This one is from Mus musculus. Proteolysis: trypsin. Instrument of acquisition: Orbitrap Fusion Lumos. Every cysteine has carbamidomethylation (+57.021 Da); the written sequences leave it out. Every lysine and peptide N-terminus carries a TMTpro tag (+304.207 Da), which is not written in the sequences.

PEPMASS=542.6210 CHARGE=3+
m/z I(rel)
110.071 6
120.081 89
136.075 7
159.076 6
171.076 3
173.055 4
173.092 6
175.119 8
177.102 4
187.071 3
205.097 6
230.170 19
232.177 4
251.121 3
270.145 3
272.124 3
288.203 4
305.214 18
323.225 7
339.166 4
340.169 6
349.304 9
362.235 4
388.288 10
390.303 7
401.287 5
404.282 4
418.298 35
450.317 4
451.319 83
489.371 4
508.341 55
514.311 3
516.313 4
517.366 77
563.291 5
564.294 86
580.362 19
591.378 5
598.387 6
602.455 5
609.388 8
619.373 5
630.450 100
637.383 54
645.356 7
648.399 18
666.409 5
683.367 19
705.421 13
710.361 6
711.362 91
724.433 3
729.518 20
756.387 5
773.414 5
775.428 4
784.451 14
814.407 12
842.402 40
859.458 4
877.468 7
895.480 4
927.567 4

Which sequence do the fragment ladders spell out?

The precursor appears at m/z 542.6210 with charge 3+; its neutral mass is 1624.841 Da.

Take water plus a proton (19.018) as the start and read the y series from the C-terminus:
y1 451.319: +432.301 = K(+304.21)
y2 580.362: +129.043 = E
y3 637.383: +57.021 = G
y4 784.451: +147.068 = F
The whole peptide (MH+) lies 841.40 above the last y ion, matching an unresolved gap

b ladder as read from the N-terminus, with a proton (1.007) as the base:
b1 362.235: +361.228 = G with the terminal +304.21
b3 564.294: +202.059 = a mass that would fit A + M, or D + S
b4 711.362: +147.068 = F
b5 842.402: +131.040 = M

That gives G[gap 202.059]FMFGEK; these steps do not settle the rest.

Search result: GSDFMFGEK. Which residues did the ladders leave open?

The gap of 202.059 is SD, calculated 202.059.
Peptide mass: 1624.842 Da (calculated).

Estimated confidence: 0.99
Assigned peaks: {"120.08": "imm F", "159.08": "internal GE-CO", "177.10": "internal FG-CO", "187.07": "internal GE", "205.10": "internal FG", "305.21": "tag ion", "362.24": "b1", "451.32": "y1", "564.29": "b3", "580.36": "y2", "619.37": "y3-H2O", "637.38": "y3", "683.37": "a4", "711.36": "b4", "784.45": "y4", "814.41": "a5", "842.40": "b5"}